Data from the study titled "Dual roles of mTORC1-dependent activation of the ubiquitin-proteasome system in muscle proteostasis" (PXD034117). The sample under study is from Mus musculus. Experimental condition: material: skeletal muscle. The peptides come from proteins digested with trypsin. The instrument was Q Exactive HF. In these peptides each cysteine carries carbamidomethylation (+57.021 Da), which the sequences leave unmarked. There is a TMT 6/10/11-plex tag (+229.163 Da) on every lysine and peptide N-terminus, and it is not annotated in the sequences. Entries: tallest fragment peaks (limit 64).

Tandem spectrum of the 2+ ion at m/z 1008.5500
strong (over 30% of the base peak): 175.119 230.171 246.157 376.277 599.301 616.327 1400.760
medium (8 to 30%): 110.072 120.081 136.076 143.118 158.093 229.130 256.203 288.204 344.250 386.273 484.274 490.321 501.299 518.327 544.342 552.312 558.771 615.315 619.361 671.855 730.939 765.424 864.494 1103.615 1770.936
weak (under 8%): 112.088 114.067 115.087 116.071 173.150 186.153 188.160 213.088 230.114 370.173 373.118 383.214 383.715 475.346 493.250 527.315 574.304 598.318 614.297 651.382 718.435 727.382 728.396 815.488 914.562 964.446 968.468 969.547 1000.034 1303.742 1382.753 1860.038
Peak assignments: [(175.119, "y1 +R"), (246.157, "y2 +A"), (1400.760, "y13"), (386.273, "b1 +R"), (501.299, "b2 +D"), (616.327, "b3 +D"), (558.771, "b8++"), (615.315, "b9++ +L"), (671.855, "b10++ +L"), (728.396, "b11++ +L"), (1770.936, "b14 +LSD"), (158.093, "y1-NH3"), (229.130, "y2-NH3"), (1382.753, "y13-H2O"), (484.274, "b2-NH3"), (598.318, "b3-H2O"), (599.301, "b3-NH3"), (968.468, "b7-NH3"), (1000.034, "prec-NH3++"), (213.088, "int. DP"), (370.173, "int. PSGQ"), (614.297, "int. PSGQML"), (112.088, "imm. R-NH3"), (230.171, "intact tag")]
Leading candidate: RDDPSGQMLLLLSDAR [near certain, 99%]
Mods: only the fixed ones | Molecular formula: C82[13C]4H147N24[15N]O28S | Monoisotopic mass: 2015.0673 Da | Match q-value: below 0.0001 | Protein: Plectin (Plec, Q9QXS1) | Protein positions: 4010-4025 | Observed mass: 2015.085 Da